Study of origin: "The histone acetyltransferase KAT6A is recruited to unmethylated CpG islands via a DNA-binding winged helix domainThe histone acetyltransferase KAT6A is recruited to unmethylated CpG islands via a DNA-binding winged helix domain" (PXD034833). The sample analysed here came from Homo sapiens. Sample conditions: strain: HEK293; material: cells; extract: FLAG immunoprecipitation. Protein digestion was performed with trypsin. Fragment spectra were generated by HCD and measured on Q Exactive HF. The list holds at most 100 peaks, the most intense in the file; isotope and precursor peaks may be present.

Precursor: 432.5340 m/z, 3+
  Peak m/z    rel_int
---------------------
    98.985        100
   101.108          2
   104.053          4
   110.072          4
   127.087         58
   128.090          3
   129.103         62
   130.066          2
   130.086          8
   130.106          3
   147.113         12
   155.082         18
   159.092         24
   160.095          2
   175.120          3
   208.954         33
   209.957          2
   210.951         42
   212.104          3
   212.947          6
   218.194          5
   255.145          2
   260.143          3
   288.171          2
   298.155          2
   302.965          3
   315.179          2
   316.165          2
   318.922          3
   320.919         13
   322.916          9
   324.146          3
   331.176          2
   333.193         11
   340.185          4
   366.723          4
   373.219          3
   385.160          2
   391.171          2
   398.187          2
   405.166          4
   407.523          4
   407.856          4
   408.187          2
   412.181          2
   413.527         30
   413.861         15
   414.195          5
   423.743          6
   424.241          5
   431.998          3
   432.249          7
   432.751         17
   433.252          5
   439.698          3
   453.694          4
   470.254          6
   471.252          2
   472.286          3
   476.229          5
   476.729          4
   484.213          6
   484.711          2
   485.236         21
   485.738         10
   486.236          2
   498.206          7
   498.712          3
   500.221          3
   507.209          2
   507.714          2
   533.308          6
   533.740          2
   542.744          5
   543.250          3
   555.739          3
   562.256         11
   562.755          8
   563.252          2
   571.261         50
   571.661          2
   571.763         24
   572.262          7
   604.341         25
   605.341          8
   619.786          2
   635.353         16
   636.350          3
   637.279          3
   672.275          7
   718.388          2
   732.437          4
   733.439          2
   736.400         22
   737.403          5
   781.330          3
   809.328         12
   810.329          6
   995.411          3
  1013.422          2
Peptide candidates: {"GPGDGGNRDHWK": "almost certain"}
PTMs: none | Elemental formula: C54H78N20O18 | Monoisotopic mass: 1294.5803 Da | Intensity explained: 49% | Bonds covered: 7 of 11 | Protein match: Eukaryotic translation initiation factor 4B (EIF4B, P23588) | Position in protein: 546-557
Annotated peaks:
147.113	y1
333.193	y2
470.254	y3
485.236	y8(2+)
542.744	y9(2+)
571.261	y10(2+)
619.786	y11(2+)
413.527	y11(3+)
155.082	b2
212.104	b3
129.103	y1-H2O
130.086	y1-NH3
316.165	y2-NH3
476.229	y8-H2O(2+)
533.740	y9-H2O(2+)
562.256	y10-H2O(2+)
809.328	b9-NH3
405.166	b9-NH3(2+)
127.087	a2
101.108	imm(K)
110.072	imm(H)
159.092	imm(W)
128.090	a2 isotope
130.106	y1-H2O isotope
160.095	imm(W) isotope
413.861	y11(3+) isotope
414.195	y11(3+) 2nd isotope
476.729	y8-H2O(2+) isotope
485.738	y8(2+) isotope
486.236	y8(2+) 2nd isotope
543.250	y9(2+) isotope
562.755	y10-H2O(2+) isotope
563.252	y10-H2O(2+) 2nd isotope
571.763	y10(2+) isotope
572.262	y10(2+) 2nd isotope
810.329	b9-NH3 isotope